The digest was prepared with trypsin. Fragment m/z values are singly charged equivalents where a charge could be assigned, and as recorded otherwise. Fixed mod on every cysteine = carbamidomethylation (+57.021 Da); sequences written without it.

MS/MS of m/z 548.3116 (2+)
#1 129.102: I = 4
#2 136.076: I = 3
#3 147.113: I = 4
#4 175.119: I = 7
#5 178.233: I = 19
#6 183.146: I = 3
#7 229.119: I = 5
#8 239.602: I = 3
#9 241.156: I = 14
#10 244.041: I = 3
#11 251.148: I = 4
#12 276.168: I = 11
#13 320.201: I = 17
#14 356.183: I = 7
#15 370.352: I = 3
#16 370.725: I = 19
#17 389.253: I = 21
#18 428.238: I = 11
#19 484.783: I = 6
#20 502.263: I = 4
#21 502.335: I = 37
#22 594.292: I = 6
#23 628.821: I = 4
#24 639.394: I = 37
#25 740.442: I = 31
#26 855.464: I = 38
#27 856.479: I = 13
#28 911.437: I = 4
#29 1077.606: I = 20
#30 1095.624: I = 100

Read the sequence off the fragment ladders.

Converting the precursor at m/z 548.3116 (2+) to neutral mass gives 1094.609 Da.

y series, read from the C-terminus, beginning at water plus a proton (19.018):
y1 175.119: +156.101 = R
y2 276.168: +101.049 = T
y3 389.253: +113.085 = L/I
y4 502.335: +113.082 = L/I
y5 639.394: +137.059 = H
y6 740.442: +101.048 = T
y7 855.464: +115.022 = D
Remaining mass between the last y ion and MH+: 240.15 = residues not identified by this step

The b series goes from the N-terminus, and its starting value is a proton (1.007):
b(n) 241.156: +240.149 = residues not identified by this step
b(n) 356.183: +115.027 = D
b(n) 594.292: +238.109 = perhaps H + T (order unknown)

So far the sequence reads {240.149}DTHLLTR, with masses in place of the unread parts. Any L could be I.

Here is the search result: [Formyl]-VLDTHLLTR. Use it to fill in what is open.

- [Formyl]-VL: calculated 240.147, observed 240.149
The peptide's calculated mass is 1094.608 Da.

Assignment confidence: 90%
Assignments: 175.119 is y(1)+; 276.168 is y(2)+; 389.253 is y(3)+; 502.335 is y(4)+; 639.394 is y(5)+; 320.201 is y(5)++; 740.442 is y(6)+; 370.725 is y(6)++; 855.464 is y(7)+; 428.238 is y(7)++; 484.783 is y(8)++; 241.156 is b(2)+; 356.183 is b(3)+; 594.292 is b(5)+; 1095.624 is prec+; 229.119 is internal-LD; 251.148 is internal-HL